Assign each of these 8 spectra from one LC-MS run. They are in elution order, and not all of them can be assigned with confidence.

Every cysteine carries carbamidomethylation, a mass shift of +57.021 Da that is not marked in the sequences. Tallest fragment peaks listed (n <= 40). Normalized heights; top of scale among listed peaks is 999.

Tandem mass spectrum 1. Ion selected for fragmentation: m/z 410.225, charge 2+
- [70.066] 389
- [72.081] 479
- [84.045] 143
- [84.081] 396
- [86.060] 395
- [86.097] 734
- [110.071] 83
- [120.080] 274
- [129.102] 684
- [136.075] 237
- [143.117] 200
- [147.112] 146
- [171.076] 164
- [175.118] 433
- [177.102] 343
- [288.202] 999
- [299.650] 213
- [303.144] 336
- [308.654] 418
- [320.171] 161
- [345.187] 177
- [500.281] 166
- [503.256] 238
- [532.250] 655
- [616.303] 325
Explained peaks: none made
Peptide: no confident match

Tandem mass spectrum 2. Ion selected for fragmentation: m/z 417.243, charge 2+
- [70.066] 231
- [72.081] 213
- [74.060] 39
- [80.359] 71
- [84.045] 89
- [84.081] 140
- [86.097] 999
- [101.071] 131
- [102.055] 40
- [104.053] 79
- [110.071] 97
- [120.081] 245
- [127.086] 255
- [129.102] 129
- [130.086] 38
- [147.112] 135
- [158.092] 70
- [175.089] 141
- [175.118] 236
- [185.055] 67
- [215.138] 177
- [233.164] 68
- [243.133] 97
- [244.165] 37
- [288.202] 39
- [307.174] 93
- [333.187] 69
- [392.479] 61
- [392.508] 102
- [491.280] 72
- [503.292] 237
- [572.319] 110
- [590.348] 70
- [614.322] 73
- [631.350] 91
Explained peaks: none made
Peptide: no peptide assigned

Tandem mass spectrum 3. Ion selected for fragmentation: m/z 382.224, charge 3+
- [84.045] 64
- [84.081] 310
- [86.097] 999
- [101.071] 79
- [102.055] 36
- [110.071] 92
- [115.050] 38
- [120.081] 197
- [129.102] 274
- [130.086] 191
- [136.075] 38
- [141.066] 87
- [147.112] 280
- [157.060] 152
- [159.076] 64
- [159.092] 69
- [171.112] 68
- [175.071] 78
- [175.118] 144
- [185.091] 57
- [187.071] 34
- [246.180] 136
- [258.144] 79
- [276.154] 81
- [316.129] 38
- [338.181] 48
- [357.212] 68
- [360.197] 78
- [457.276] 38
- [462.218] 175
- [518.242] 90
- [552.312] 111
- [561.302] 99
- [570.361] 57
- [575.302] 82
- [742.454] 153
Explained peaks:
- Imm-L/I, 86.10
- Imm-K-NH3, 84.08
- y1, 147.11
- y1-H2O, 129.10
- y1-NH3, 130.09
- y4, 462.22
- y5, 575.30
- y2, 276.15
- y2-H2O, 258.14
- internal AV, 171.11
- Imm-E-H2O, 84.05
- internal GE-CO, 159.08
- b6, 570.36
- b5, 457.28
- Imm-E, 102.06
- internal GE, 187.07
Peptide: KAAVSLLGEEK (prob. 0.85) or other (prob. 0.15)
Calculated mass: 1143.6499 Da | Source protein: Receptor expression-enhancing protein 5 (REEP5, Q29RM3) | Protein positions: 176-186 | Species: Bos taurus

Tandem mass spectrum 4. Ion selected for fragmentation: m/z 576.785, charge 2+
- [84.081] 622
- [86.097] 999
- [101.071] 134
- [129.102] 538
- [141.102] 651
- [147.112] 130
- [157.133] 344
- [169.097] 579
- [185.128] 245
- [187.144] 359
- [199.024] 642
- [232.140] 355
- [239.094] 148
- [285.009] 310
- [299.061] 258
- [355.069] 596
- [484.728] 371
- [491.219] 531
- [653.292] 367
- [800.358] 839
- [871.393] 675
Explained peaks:
- Imm-L/I, 86.10
- y7, 800.36
- y8, 871.39
- internal AP-CO, 141.10
- Imm-K-NH3, 84.08
- internal AP, 169.10
- y1-H2O, 129.10
- y9^2, 484.73
- y6, 653.29
- a2, 157.13
- b2, 185.13
- y1, 147.11
Peptide: IAPAFSSMSNK (prob. 0.90)
Calculated mass: 1151.5645 Da | Source protein: Thioredoxin-like protein 1 (TXNL1, A0AAA9SQ31) | Protein positions: 40-50 | Species: Bos taurus

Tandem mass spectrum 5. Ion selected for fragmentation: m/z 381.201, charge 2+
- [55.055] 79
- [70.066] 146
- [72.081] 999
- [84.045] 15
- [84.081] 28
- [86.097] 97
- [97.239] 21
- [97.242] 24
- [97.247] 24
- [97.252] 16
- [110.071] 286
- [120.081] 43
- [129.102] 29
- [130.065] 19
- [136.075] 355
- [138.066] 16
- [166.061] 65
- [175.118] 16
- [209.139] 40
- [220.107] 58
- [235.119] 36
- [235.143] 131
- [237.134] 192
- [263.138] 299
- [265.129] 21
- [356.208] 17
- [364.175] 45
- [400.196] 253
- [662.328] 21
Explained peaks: none made
Peptide: no reliable match

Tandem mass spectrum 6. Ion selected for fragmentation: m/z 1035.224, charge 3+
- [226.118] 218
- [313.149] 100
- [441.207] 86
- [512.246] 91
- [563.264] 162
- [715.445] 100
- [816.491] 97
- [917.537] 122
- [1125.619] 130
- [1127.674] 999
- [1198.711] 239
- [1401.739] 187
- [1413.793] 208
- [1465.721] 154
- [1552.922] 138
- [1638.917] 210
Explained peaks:
- y10, 1127.67
- y11, 1198.71
- internal PQ, 226.12
- y15, 1638.92
- y13, 1413.79
- b13-CH4SO, 1401.74
- b9^2, 563.26
- b13, 1465.72
- y8, 917.54
- y6, 715.45
- internal PQS, 313.15
- y7, 816.49
- internal PQSQA, 512.25
- internal PQSQ, 441.21
Peptide: (ac)-M(ox)IKEEHEVAVLGAPQSQAPLTTTVINIR (prob. 0.85) or other (prob. 0.15)
Calculated mass: 3102.6383 Da

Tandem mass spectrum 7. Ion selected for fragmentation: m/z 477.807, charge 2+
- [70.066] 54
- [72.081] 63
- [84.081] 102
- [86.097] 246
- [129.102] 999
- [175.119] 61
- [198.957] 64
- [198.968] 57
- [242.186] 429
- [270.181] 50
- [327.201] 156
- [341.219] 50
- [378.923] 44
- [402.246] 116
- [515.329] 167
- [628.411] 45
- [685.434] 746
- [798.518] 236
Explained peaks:
- Imm-L/I, 86.10
- y4, 515.33
- b3, 327.20
- y3, 402.25
- Imm-K-NH3, 84.08
- y1, 175.12
- Imm-P, 70.07
- internal IIN, 341.22
- y5, 628.41
Peptide: TPKIINLR (prob. 0.85) or other (prob. 0.15)
Calculated mass: 953.6022 Da | Source protein: Structural maintenance of chromosomes flexible hinge domain-containing protein 1 (SMCHD1, A0AAA9RTW0) | Protein positions: 383-390 | Species: Bos taurus

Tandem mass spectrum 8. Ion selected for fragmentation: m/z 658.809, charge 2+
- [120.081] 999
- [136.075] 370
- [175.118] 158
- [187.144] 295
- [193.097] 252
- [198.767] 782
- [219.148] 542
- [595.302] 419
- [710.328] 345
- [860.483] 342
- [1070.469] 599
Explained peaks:
- Imm-F, 120.08
- y8, 1070.47
- a2, 219.15
- y4, 595.30
- y5, 710.33
- y1, 175.12
Peptide: VFSSWDFCIR (prob. 0.85) or other (prob. 0.15)
Calculated mass: 1315.6019 Da | Source protein: Transmembrane channel-like protein (TMC8, E1BA71) | Protein positions: 248-257 | Species: Bos taurus

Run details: The material is from Bos taurus. The study asks how infection with the parasite Theileria annulata changes the protein cargo of extracellular vesicles released by host cells. EV were isolated from a bovine lymphosarcoma cell line (BL20) and the same line infected in vitro with T. annulata (TBL20), with six biological replicates each, and compared by label-free proteomics. Cells incubated 12 h in RPMI with 20% EV-depleted FCS; EV isolated from supernatant by ultracentrifugation, trypsin-digested; nanoLC-MS/MS on Q Exactive HF with Ultimate 3000; label-free quantification in Progenesis QI, Mascot search. Recorded for this sample: strain: TBL20 (BL20 infected with Theileria annulata Hissar); material: extracellular vesicles from culture supernatant; treatment: Theileria annulata infection; time: 12 hours conditioning; medium: RPMI with 20% EV-depleted fetal calf serum; extract: ultracentrifugation EV pellet, tryptic digest. The proteins had been digested by trypsin.